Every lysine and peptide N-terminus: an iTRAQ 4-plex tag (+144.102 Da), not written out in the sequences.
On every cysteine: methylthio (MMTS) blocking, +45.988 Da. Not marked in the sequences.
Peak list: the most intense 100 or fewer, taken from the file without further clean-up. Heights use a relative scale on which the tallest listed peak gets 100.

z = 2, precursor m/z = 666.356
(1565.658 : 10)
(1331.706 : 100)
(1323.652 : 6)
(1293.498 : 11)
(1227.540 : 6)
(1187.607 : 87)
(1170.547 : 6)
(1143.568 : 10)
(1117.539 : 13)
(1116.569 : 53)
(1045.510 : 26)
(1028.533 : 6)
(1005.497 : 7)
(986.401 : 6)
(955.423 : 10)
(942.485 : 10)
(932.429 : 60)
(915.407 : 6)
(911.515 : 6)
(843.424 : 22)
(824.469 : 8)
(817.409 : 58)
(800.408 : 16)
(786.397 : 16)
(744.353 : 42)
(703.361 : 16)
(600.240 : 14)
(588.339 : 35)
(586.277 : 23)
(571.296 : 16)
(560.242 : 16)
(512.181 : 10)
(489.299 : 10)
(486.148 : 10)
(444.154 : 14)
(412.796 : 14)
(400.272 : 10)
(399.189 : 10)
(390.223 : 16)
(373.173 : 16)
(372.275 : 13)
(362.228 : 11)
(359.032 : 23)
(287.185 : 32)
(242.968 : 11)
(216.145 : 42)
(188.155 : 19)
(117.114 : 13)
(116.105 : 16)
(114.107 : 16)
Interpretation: AAIDNDVVNTR (confidence 99%)
Formula: C52[13C]3H94N17[15N]O20; Bond coverage: 8 of 10; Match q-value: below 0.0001; Stretches of unproven order: N9-R11
Ion assignments:
reporter ion: 114.11
reporter ion: 116.11
reporter ion: 117.11
a1: 188.16
b1: 216.15
b2: 287.19
a3: 372.28
y3-NH3: 373.17
b3: 400.27
y5: 588.34
y6: 703.36
b6: 744.35
y7: 817.41
b7: 843.42
y8-NH3: 915.41
y8: 932.43
b8: 942.49
y9: 1045.51
y10: 1116.57

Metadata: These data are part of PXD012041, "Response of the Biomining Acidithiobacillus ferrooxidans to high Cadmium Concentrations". Origin (species): Acidithiobacillus ferrooxidans ATCC 53993. The sample: strain: ATCC 53993; material: cells; itraq mix: control (114), adapted to 100 mM CdSO4 (115), 60 min shock in 75 mM CdSO4 (116). The sample was digested using trypsin. The instrument used was TripleTOF 5600.